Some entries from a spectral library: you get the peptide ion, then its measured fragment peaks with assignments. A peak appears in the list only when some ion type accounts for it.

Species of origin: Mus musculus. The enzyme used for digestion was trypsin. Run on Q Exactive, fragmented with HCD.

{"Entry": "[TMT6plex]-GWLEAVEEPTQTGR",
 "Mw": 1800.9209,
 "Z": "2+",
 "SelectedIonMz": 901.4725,
 "ms2": [[1330.666,7.6,"y12 13C"],[1329.663,6.2,"y12"],[1216.585,7.2,"y11"],[1143.590,14.1,"b8"],[1087.540,12.9,"y10"],[1014.548,12.6,"b7"],[917.433,6.4,"y8"],[885.503,15.9,"b6"],[788.385,10.7,"y7"],[786.436,29.5,"b5"],[715.398,37.6,"b4"],[687.401,7.3,"a4"],[659.348,47.2,"y6"],[642.322,6.3,"y6-NH3"],[641.337,4.0,"y6-H2O"],[586.356,21.7,"b3"],[558.362,8.3,"a3"],[473.271,45.6,"b2"],[445.277,31.2,"a2"],[333.189,10.7,"y3"],[327.167,7.9,"internal PTQ"],[316.162,4.2,"y3-NH3"],[309.156,6.9,"internal PTQ-H2O"],[287.192,41.5,"b1"],[259.197,12.2,"a1"],[232.141,5.7,"y2"],[230.170,100.0,"cleaved tag"],[175.119,18.1,"y1"],[171.113,4.5,"internal AV"],[159.092,5.1,"imm. W"],[158.093,13.3,"y1-NH3"],[112.087,5.7,"imm. R-NH3"],[101.071,3.9,"imm. Q"]]}
Confidence: 0.99

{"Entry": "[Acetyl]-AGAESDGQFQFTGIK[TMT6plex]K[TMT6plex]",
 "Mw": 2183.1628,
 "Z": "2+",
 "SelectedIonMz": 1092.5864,
 "ms2": [[1426.878,4.4,"y8"],[1279.810,4.5,"y7"],[1151.752,12.2,"y6"],[1004.691,14.4,"y5"],[903.639,16.2,"y4"],[846.618,4.0,"y3"],[806.988,7.8,"y10++ 13C"],[806.486,7.0,"y10++"],[733.535,19.9,"y2"],[713.944,4.2,"y8++"],[458.188,3.9,"b5"],[388.147,3.7,"internal SDGQ"],[376.276,40.5,"y1"],[371.157,16.2,"b4"],[333.157,3.7,"internal GQF"],[258.109,11.9,"internal GAE"],[242.114,34.3,"b3"],[230.171,100.0,"cleaved tag"],[214.119,13.6,"a3"],[171.077,34.9,"b2"],[120.081,7.4,"imm. F"],[114.055,7.7,"b1"],[101.072,7.8,"imm. Q"]]}
Confidence: 0.99

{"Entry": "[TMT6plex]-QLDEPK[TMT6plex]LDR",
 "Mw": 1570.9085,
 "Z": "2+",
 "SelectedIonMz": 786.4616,
 "ms2": [[1214.695,8.9,"y8"],[1102.611,6.2,"y7 13C"],[1101.602,6.1,"y7"],[986.583,34.0,"y6"],[968.569,11.7,"y6-H2O"],[857.540,49.2,"y5"],[840.514,6.9,"y5-NH3"],[839.529,7.5,"y5-H2O"],[777.952,24.5,"parent-NH3++"],[777.454,12.0,"parent-H2O++"],[715.382,29.0,"b4"],[699.406,29.7,"b8++"],[687.385,7.3,"a4"],[683.430,24.0,"internal PK[TMT6plex]LD"],[586.340,98.2,"b3"],[585.345,6.9,"b6++"],[493.795,8.9,"y6++"],[484.789,5.5,"y6-H2O++"],[471.313,18.7,"b2"],[443.317,7.5,"a2"],[429.273,7.3,"y5++"],[358.229,59.6,"b1"],[330.234,30.2,"a1"],[230.170,100.0,"cleaved tag"],[175.119,82.1,"y1"],[112.087,5.0,"imm. R-NH3"]]}
Confidence: 0.99